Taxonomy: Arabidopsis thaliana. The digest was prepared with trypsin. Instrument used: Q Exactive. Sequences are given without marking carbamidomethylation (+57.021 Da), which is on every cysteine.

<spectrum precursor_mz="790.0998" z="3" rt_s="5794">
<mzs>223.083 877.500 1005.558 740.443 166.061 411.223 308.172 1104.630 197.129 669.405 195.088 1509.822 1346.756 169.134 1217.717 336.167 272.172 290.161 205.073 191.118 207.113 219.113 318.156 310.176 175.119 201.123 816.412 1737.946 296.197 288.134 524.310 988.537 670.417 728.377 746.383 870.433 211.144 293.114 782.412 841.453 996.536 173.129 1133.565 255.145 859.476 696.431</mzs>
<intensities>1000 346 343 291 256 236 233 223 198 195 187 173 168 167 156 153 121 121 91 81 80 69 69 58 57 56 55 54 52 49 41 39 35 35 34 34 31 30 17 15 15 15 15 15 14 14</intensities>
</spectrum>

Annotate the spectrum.
y1 +R at 175.119; y2 +P at 272.172; y6 at 669.405; y7 +A at 740.443; y8 +H at 877.500; y9 +Q at 1005.558; y10 +V at 1104.630; y11 +L at 1217.717; y12 +E at 1346.756; y13 +Y at 1509.822; y15 +DL at 1737.946; b1 +[Formyl]-H at 166.061; b2 +G at 223.083; b3 +L at 336.167; b7 at 746.383; b8 +L at 859.476; y2-17 at 255.145; y9-17 at 988.537; b2-18 at 205.073; b3-18 at 318.156; b7-18 at 728.377; b8-18 at 841.453; b10-18 at 1133.565; a2 at 195.088; a3 at 308.172; internal-PV-28 at 169.134; internal-PV at 197.129; internal-LP at 211.144; internal-YE at 293.114; internal-PVV at 296.197; internal-PVVD at 411.223; internal-PVVDL at 524.310

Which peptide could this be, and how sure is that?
{"[Formyl]-HGLPVVDLYELVQHAGNILPR": "probable"}

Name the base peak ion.
Ion: b2. m/z: 223.083. Corresponds to the first 2 residues (HG), charge 1+.